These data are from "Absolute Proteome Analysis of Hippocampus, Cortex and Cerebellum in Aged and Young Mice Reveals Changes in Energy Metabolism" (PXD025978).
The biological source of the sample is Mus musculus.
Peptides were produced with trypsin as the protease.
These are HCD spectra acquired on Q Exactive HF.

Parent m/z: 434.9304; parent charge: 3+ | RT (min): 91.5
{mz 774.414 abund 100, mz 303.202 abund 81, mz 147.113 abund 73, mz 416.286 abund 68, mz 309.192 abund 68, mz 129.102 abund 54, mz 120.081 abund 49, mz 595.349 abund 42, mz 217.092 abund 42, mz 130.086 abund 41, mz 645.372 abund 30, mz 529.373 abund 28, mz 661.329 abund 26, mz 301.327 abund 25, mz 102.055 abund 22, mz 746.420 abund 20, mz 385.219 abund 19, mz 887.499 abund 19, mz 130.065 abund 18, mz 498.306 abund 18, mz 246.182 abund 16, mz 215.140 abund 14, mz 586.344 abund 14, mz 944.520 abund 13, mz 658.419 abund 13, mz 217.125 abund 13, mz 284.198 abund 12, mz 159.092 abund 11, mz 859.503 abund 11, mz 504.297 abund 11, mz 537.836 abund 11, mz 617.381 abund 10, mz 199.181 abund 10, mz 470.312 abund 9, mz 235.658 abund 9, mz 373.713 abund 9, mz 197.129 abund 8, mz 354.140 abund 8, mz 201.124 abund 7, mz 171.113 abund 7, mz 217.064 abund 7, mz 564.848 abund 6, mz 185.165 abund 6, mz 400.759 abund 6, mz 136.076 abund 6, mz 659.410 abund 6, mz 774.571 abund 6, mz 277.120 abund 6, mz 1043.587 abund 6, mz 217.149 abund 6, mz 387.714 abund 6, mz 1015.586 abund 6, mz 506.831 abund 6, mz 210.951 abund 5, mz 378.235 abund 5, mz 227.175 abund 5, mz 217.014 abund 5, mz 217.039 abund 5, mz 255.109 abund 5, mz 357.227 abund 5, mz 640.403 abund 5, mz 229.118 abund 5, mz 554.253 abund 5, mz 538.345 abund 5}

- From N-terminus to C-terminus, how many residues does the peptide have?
  Peptide length = 11 residues.

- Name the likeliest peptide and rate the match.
  LDRLFEIIGVK
Probability correct: 99%
Alternatives: n/a

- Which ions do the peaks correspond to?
  102.055 (imm(E)); 120.081 (imm(F)); 129.102 (y1-H2O); 130.086 (y1-NH3); 147.113 (y1); 171.113 (internal-IG); 199.181 (internal-II-CO); 201.124 (a2); 227.175 (internal-II); 229.118 (b2); 246.182 (y2); 277.120 (internal-FE); 284.198 (internal-IIG); 303.202 (y3); 357.227 (a3); 385.219 (b3); 387.714 (b6 2+); 416.286 (y4); 498.306 (b4); 529.373 (y5); 537.836 (y9 2+); 586.344 (y10-H2O 2+); 595.349 (y10 2+); 617.381 (a5); 640.403 (y6-H2O); 645.372 (b5); 658.419 (y6); 746.420 (a6); 774.414 (b6); 859.503 (a7); 887.499 (b7)

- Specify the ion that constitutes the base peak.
  Peak m/z 774.414 -> b6: the first 6 residues (LDRLFE), charge 1+.

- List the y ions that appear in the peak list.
  y1, y2, y3, y4, y5, y6, y9 and y10.

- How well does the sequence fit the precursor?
  The error is -1.0 ppm, given a calculated m/z of 434.9309.